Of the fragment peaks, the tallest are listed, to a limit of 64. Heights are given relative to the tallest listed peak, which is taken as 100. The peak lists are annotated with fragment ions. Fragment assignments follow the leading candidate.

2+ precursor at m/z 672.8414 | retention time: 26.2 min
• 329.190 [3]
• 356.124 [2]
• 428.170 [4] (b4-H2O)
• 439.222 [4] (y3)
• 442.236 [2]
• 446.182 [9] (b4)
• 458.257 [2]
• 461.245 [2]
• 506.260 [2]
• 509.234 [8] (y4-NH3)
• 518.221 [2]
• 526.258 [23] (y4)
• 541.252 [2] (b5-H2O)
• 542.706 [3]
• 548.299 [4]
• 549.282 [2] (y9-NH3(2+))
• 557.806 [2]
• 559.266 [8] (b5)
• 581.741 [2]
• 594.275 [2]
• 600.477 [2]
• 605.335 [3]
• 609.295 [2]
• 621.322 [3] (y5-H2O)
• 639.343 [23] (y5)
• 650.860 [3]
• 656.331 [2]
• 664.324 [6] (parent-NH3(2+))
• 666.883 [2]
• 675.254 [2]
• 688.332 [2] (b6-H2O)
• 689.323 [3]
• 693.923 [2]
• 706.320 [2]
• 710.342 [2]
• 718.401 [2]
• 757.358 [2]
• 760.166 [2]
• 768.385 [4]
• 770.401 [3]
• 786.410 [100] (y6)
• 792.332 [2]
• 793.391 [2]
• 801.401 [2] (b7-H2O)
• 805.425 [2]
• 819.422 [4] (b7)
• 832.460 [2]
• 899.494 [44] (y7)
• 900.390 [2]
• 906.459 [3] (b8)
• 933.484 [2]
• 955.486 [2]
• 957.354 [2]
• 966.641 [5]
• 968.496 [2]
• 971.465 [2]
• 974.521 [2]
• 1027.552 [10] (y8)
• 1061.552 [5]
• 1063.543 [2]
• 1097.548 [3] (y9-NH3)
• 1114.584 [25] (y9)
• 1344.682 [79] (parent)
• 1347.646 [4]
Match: TESQIFISRTY (prob. 0.99)
Mods: none
Error: -2.9 ppm
Protein: Rab GDP dissociation inhibitor beta (GDI2, P50395)
Organism: Homo sapiens
Measured neutral mass: 1343.668 Da

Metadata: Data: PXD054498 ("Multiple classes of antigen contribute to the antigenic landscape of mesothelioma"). organism=Homo sapiens. The sample: material: pleural effusion cells; clinical group: epithelioid malignant pleural mesothelioma; extract: HLA class I peptides (W6/32 immunoprecipitation). Protease treatment was omitted before the peptides were measured. The measurements were made on Bruker Daltonics timsTOF series.